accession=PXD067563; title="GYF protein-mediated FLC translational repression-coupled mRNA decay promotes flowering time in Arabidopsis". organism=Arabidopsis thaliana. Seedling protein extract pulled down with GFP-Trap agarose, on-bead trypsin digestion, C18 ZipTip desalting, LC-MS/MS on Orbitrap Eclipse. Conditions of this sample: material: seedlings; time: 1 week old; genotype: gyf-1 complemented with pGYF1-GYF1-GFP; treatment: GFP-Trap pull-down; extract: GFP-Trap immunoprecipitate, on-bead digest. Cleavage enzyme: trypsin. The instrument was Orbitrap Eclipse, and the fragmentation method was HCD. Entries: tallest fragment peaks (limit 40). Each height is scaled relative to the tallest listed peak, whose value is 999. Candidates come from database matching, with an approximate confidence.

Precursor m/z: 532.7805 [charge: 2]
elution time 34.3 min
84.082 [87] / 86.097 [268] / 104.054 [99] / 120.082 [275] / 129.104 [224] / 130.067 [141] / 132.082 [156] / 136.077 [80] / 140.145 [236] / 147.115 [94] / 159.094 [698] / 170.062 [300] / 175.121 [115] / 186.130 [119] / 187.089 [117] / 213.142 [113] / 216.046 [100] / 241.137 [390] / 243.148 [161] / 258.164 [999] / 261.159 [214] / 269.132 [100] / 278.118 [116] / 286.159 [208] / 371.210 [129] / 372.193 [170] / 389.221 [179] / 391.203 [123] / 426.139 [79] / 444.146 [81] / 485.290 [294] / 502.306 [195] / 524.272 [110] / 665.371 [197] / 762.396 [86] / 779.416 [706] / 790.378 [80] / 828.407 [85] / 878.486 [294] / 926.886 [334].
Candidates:
* WVNYIQNK, secure
Modified residues: none; Mass error: +1.3 ppm; Explained intensity: 62%; Bond coverage: 7 of 7; Order not shown by the fragments: none
Fragment assignments: 258.164 [a2], 779.416 [y6], 159.094 [imm. W], 878.486 [y7], 86.097 [imm. L/I], 129.104 [y1-H2O], 261.159 [y2], 286.159 [b2], 665.371 [y5], 502.306 [y4], 389.221 [y3], 372.193 [y3-NH3], 243.148 [y2-H2O], 371.210 [y3-H2O], 391.203 [int NYI], 278.118 [int NY], 524.272 [precursor-NH3^2+], 147.115 [y1], 84.082 [imm. K-NH3], 762.396 [y6-NH3], 136.077 [imm. Y]